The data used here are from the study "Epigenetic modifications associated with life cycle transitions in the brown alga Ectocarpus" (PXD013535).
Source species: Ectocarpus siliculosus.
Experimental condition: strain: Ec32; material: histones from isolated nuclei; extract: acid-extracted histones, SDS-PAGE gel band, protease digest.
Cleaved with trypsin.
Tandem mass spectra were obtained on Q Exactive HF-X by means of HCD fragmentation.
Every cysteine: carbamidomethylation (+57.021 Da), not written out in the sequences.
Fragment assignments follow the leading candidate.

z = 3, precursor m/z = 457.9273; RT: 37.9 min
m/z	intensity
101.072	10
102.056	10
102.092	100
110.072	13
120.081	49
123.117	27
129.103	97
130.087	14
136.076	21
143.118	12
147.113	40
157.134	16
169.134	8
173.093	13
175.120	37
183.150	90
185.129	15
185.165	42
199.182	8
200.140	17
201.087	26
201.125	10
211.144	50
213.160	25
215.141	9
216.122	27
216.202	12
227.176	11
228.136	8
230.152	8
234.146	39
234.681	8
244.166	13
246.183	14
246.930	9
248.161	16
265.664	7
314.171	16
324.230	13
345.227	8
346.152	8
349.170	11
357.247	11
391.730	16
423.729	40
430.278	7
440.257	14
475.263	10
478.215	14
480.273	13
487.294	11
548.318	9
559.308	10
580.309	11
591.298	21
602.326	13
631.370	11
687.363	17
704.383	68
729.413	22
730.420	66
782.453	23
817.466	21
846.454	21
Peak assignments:
| m/z | ion |
|---|---|
| 185.165 | a2 |
| 423.729 | y7^2 |
| 175.120 | y1 |
| 213.160 | b2 |
| 782.453 | y7-64 |
| 846.454 | y7 |
| 391.730 | y7-64^2 |
| 480.273 | y8^2 |
| 580.309 | y10^2 |
| 102.056 | E immonium |
| 548.318 | y10-64^2 |
| 345.227 | y3 |
Matches:
#1 VLAEIPM[+15.9949]KEAVR (good, 90%)
Mods: oxidation on M7
Chemical formula: C60H106N16O18S
Protein match: AMP-dependent synthetase/ligase domain-containing protein (Esi_0048_0008, D7G2J8)
Protein positions: 66-77
Taxon: Ectocarpus siliculosus
Measured neutral mass: 1370.760 Da
Residues the ladder does not order: V1-L2, A3-E4, P6-E9, A10-V11